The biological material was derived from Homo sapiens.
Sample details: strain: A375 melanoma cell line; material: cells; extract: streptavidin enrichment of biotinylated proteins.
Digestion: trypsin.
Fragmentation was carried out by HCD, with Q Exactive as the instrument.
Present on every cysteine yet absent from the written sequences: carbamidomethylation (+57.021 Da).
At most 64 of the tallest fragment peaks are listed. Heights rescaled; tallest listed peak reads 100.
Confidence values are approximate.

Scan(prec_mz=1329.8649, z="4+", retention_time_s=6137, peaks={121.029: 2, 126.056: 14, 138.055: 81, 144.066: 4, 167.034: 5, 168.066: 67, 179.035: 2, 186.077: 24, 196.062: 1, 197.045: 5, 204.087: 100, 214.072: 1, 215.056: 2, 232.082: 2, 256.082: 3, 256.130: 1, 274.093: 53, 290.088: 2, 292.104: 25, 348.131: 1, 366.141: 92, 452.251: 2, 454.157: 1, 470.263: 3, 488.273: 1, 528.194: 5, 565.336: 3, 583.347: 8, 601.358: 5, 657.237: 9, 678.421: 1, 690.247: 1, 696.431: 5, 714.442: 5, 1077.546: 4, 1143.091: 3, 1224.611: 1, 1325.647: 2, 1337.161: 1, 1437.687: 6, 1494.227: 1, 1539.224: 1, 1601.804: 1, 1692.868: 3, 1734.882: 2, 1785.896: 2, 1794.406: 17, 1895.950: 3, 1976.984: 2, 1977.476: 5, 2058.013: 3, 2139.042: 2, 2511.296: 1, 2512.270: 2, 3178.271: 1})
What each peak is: none
Shortlist: unassigned